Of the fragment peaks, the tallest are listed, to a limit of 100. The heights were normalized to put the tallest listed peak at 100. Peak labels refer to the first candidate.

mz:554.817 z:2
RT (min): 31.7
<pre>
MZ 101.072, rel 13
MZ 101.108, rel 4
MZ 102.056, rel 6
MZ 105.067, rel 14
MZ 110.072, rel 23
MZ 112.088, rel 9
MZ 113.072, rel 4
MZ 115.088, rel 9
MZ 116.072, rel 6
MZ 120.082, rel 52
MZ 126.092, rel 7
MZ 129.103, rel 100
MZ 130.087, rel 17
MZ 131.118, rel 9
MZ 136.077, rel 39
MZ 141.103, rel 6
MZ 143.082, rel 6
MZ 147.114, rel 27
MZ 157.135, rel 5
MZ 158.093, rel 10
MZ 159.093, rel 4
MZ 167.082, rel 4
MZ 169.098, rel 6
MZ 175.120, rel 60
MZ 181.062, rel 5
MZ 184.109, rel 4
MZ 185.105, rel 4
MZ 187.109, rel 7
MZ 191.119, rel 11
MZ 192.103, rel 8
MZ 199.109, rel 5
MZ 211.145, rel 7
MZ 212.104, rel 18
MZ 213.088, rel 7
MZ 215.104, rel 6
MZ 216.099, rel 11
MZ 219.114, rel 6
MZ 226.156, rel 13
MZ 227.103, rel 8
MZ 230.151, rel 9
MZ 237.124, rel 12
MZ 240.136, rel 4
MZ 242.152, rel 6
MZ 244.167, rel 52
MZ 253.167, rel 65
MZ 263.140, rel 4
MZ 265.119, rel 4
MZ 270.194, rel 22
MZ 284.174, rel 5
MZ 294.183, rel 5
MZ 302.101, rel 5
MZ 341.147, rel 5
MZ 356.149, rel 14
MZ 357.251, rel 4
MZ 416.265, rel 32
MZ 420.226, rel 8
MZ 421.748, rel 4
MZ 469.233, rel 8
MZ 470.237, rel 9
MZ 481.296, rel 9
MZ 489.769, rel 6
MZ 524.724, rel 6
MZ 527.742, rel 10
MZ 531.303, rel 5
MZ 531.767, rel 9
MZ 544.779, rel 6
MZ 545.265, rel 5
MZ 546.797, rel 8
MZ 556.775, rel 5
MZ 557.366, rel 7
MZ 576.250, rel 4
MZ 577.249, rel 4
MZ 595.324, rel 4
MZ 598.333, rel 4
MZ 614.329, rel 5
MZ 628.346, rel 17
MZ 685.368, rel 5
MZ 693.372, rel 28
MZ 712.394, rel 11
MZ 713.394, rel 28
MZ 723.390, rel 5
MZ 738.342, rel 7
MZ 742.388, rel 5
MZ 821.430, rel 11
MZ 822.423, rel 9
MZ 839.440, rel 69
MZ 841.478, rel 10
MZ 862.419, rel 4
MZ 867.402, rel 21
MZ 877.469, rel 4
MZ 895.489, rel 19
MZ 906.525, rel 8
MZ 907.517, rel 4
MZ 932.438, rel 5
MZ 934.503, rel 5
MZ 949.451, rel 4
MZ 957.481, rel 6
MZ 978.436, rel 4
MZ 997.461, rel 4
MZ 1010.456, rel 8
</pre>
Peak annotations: imm Q 101.072, imm R-NH3 112.088, y1-NH3 158.093, y1 175.120, b2-NH3 253.167, b2 270.194, internal PDQ 341.147, y3 416.265, y7 2+ 420.226, b4 481.296, y5 628.346, b6 693.372, y6 742.388, b7 821.430, y7-NH3 822.423, y7 839.440
Peptide call: LRPNPDQIR 0.99
Mods: none
Formula: C47H81N17O14
Taxon: Candida albicans
Order not fixed by the main ion series: L1-R2, P5-D6

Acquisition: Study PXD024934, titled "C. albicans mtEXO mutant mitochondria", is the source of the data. Species of origin: Candida albicans. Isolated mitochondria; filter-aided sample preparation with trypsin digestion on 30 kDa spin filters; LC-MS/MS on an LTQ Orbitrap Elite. The sample: material: isolated mitochondria; extract: FASP trypsin digest. For digestion, trypsin was used. Fragment spectra were generated by HCD and measured on LTQ Orbitrap Elite.